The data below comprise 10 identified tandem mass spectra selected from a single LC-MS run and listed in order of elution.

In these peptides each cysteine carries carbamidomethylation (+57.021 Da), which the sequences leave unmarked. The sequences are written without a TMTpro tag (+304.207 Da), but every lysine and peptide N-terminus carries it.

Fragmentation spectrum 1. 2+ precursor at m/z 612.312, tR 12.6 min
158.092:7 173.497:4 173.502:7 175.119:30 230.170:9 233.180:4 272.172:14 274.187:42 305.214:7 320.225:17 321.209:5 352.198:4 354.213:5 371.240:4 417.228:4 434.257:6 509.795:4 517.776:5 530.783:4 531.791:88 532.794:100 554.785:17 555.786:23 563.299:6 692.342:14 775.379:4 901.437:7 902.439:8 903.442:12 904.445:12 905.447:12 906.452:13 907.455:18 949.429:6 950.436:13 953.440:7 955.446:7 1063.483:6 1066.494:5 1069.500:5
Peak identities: 175.119 [y(1)], 274.187 [y(2)], 950.436 [b(6)], 158.092 [y(1)-NH3], 305.214 [whole tag]
ID: GTENEDVR (prob. 0.90)
Share of listed intensity explained: 17%

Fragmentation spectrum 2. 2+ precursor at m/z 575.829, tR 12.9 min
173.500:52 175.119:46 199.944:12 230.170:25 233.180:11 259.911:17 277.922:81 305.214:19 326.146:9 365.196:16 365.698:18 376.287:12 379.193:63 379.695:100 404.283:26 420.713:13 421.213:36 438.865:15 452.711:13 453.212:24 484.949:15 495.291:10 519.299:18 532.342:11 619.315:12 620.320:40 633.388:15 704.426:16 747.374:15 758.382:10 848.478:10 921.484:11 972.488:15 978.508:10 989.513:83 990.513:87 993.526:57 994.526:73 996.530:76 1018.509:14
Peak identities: 175.119 [y(1)], 619.315 [y(6)], 747.374 [y(7)], 404.283 [b(1)], 532.342 [b(2)], 633.388 [b(3)], 704.426 [b(4)], 848.478 [b(6)], 376.287 [a(1)], 305.214 [whole tag]
ID: VQTASGQR (prob. 0.90)
Share of listed intensity explained: 15%

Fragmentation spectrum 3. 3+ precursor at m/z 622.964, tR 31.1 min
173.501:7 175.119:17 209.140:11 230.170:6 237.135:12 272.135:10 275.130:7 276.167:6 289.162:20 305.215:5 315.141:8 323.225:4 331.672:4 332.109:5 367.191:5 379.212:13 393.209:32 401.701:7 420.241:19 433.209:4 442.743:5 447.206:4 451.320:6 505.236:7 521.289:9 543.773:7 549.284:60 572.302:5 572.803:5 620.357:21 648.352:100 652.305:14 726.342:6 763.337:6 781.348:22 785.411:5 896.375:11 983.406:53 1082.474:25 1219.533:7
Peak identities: 175.119 [y(1)], 289.162 [y(2)], 505.236 [y(4)], 652.305 [y(5)], 781.348 [y(6)], 896.375 [y(7)], 983.406 [y(8)], 1082.474 [y(9)], 1219.533 [y(10)], 420.241 [b(1)], 549.284 [b(2)], 648.352 [b(3)], 785.411 [b(4)], 393.209 [b(4)++], 442.743 [b(5)++], 543.773 [b(7)++], 272.135 [y(2)-NH3], 763.337 [y(6)-H2O], 521.289 [a(2)], 620.357 [a(3)], 209.140 [int(VH-CO)], 237.135 [int(VH)], 332.109 [int(SDE)], 305.215 [whole tag]
ID: DEVHVSDEFSENR (prob. 0.99)
Share of listed intensity explained: 83%

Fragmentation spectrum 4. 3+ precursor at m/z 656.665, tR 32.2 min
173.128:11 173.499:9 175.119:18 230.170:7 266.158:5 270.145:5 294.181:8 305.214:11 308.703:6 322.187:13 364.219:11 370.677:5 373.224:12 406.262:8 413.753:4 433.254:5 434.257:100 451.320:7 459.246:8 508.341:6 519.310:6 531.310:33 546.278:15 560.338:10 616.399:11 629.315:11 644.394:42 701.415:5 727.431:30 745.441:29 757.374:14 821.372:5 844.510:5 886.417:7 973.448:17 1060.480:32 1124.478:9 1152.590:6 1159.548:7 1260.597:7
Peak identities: 175.119 [y(1)], 322.187 [y(2)], 459.246 [y(3)], 546.278 [y(4)], 821.372 [y(6)], 1124.478 [y(9)], 434.257 [b(1)], 531.310 [b(2)], 644.394 [b(3)], 745.441 [b(4)], 844.510 [b(5)], 629.315 [y(5)-CH4SO], 757.374 [y(6)-CH4SO], 886.417 [y(7)-CH4SO], 973.448 [y(8)-CH4SO], 1060.480 [y(9)-CH4SO], 1159.548 [y(10)-CH4SO], 1260.597 [y(11)-CH4SO], 727.431 [b(4)-H2O], 406.262 [a(1)], 616.399 [a(3)], 305.214 [whole tag]
ID: EPITVSSEQM[+15.9949]SHFR (prob. 0.99)
Share of listed intensity explained: 77%

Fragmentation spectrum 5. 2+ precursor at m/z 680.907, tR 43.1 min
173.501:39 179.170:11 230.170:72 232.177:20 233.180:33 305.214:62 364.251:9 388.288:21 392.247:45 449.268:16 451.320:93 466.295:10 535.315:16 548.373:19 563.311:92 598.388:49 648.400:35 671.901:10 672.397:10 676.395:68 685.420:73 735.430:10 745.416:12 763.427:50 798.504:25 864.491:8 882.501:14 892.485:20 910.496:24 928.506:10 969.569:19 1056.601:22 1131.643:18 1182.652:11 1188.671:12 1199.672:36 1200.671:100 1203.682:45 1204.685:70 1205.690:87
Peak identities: 451.320 [y(1)], 598.388 [y(2)], 685.420 [y(3)], 798.504 [y(4)], 969.569 [y(6)], 392.247 [b(1)], 449.268 [b(2)], 563.311 [b(3)], 676.395 [b(4)], 763.427 [b(5)], 910.496 [b(6)], 745.416 [b(5)-H2O], 892.485 [b(6)-H2O], 364.251 [a(1)], 535.315 [a(3)], 648.400 [a(4)], 735.430 [a(5)], 882.501 [a(6)], 671.901 [precursor-H2O++], 672.397 [precursor-NH3++], 305.214 [whole tag]
ID: SGNLSFK (prob. 0.99)
Share of listed intensity explained: 54%

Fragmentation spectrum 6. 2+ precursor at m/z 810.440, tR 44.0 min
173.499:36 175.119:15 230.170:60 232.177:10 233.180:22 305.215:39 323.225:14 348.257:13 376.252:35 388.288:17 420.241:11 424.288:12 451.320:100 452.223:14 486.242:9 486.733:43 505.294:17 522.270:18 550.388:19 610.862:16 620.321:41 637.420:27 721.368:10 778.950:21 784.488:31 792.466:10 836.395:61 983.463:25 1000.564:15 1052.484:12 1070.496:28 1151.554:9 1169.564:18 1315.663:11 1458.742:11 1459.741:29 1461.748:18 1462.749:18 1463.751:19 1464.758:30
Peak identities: 451.320 [y(1)], 550.388 [y(2)], 637.420 [y(3)], 784.488 [y(4)], 1000.564 [y(6)], 376.252 [b(1)], 505.294 [b(2)], 620.321 [b(3)], 721.368 [b(4)], 836.395 [b(5)], 983.463 [b(6)], 1070.496 [b(7)], 1169.564 [b(8)], 1052.484 [b(7)-H2O], 1151.554 [b(8)-H2O], 348.257 [a(1)], 305.215 [whole tag]
ID: AEDTDFSVK (prob. 0.99)
Share of listed intensity explained: 52%

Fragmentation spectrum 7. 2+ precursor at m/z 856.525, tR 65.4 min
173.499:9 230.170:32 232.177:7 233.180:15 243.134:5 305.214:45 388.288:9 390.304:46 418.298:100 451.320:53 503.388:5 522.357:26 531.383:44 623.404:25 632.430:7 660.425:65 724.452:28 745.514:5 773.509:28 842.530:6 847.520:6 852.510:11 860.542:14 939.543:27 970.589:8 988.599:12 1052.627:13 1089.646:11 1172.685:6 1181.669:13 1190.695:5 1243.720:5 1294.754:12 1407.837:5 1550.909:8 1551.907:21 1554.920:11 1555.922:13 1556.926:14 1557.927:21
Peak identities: 451.320 [y(1)], 522.357 [y(2)], 623.404 [y(3)], 724.452 [y(4)], 852.510 [y(5)], 939.543 [y(6)], 1052.627 [y(7)], 1181.669 [y(8)], 1294.754 [y(9)], 418.298 [b(1)], 531.383 [b(2)], 660.425 [b(3)], 773.509 [b(4)], 860.542 [b(5)], 988.599 [b(6)], 1089.646 [b(7)], 1190.695 [b(8)], 842.530 [b(5)-H2O], 970.589 [b(6)-H2O], 1172.685 [b(8)-H2O], 1243.720 [b(9)-H2O], 390.304 [a(1)], 503.388 [a(2)], 632.430 [a(3)], 745.514 [a(4)], 847.520 [precursor-H2O++], 243.134 [int(IE)], 305.214 [whole tag]
ID: IIELSQTTAK (prob. 0.99)
Share of listed intensity explained: 79%

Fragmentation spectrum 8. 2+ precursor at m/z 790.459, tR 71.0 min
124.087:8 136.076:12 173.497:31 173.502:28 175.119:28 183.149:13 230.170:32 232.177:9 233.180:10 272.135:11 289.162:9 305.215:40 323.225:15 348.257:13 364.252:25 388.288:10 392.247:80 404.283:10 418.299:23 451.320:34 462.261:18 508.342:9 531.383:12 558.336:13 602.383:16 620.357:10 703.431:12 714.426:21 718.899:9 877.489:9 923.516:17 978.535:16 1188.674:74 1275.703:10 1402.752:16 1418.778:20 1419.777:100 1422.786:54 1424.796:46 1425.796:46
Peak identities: 175.119 [y(1)], 289.162 [y(2)], 558.336 [y(5)], 714.426 [y(7)], 877.489 [y(8)], 978.535 [y(9)], 1188.674 [y(11)], 392.247 [b(1)], 602.383 [b(3)], 703.431 [b(4)], 923.516 [b(6)], 272.135 [y(2)-NH3], 364.252 [a(1)], 136.076 [Imm-Y], 305.215 [whole tag]
ID: SPLTYGVGVLNR (prob. 0.99)
Share of listed intensity explained: 40%

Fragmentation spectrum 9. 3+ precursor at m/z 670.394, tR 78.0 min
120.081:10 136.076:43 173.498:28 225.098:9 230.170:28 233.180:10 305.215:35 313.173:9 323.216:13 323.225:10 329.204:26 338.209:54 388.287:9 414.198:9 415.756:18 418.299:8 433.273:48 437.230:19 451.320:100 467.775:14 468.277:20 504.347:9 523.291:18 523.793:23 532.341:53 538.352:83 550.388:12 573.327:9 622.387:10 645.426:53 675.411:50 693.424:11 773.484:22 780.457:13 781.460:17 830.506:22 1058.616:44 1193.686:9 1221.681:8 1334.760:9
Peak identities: 451.320 [y(1)], 538.352 [y(2)], 675.411 [y(3)], 338.209 [y(3)++], 433.273 [b(1)], 532.341 [b(2)], 645.426 [b(3)], 773.484 [b(4)], 830.506 [b(5)], 1058.616 [b(7)], 1221.681 [b(8)], 1334.760 [b(9)], 329.204 [y(3)-H2O++], 504.347 [a(2)], 1193.686 [a(8)], 225.098 [int(HS)], 414.198 [int(QGLD)], 136.076 [Imm-Y], 305.215 [whole tag]
ID: QVLQGLDYLHSK (prob. 0.99)
Share of listed intensity explained: 69%

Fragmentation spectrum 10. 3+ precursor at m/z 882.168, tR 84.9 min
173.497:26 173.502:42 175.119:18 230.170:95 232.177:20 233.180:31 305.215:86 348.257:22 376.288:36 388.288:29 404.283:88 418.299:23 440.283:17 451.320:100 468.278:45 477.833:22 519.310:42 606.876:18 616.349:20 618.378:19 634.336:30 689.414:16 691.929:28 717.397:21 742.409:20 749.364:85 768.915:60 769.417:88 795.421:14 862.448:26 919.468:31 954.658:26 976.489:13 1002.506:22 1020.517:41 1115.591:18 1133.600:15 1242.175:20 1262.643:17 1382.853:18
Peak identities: 451.320 [y(1)], 954.658 [y(3)], 477.833 [y(3)++], 606.876 [y(5)++], 1382.853 [y(7)], 691.929 [y(7)++], 404.283 [b(1)], 519.310 [b(2)], 634.336 [b(3)], 749.364 [b(4)], 862.448 [b(5)], 919.468 [b(6)], 1020.517 [b(7)], 1133.600 [b(8)], 1262.643 [b(9)], 1002.506 [b(7)-H2O], 1115.591 [b(8)-H2O], 376.288 [a(1)], 305.215 [whole tag]
ID: VDDDLGTIEGLEEAKK (prob. 0.99)
Share of listed intensity explained: 53%

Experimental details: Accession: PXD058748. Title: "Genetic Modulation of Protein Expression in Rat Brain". Sample species: Rattus norvegicus. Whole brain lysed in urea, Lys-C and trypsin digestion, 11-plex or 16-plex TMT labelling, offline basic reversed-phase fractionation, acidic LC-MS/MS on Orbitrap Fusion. Recorded for this sample: material: whole brain. The sample was digested using trypsin. Instrument: Orbitrap Fusion (fragmentation by HCD).